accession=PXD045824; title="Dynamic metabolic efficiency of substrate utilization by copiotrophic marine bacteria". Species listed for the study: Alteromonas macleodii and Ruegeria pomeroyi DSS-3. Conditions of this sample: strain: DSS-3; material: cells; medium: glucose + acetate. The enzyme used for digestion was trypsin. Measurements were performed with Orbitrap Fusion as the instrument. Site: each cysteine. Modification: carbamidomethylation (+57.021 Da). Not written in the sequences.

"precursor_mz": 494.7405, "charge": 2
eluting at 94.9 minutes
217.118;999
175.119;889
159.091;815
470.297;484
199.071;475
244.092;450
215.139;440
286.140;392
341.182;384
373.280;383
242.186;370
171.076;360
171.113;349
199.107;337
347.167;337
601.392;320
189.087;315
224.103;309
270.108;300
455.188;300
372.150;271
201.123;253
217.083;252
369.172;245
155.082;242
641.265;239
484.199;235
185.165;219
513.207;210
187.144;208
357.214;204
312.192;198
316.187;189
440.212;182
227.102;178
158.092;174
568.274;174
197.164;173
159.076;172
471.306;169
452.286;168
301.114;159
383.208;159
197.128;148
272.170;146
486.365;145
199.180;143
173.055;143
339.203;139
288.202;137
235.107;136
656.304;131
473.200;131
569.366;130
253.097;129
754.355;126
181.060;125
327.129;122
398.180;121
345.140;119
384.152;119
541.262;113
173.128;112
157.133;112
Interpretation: GADGAWTLTP
Conf.: 0.90
Mods: none
Elemental formula: C44H65N11O15
Calculated monoisotopic mass: 987.4662 Da
Error: +0.3 ppm
Intensity explained: 23%
From protein: Surface antigen domain-containing protein (SPO0876a, V5UZ05)
Residues: 106-115
Measured neutral mass: 987.466 Da
Assigned peaks: y2 at 217.118, Imm-W at 159.091, b3 at 244.092, y2-H2O at 199.107, b5 at 372.150, b7-H2O at 641.265, y3-H2O at 312.192, internal-TLT at 316.187, b4 at 301.114, b8-H2O at 754.355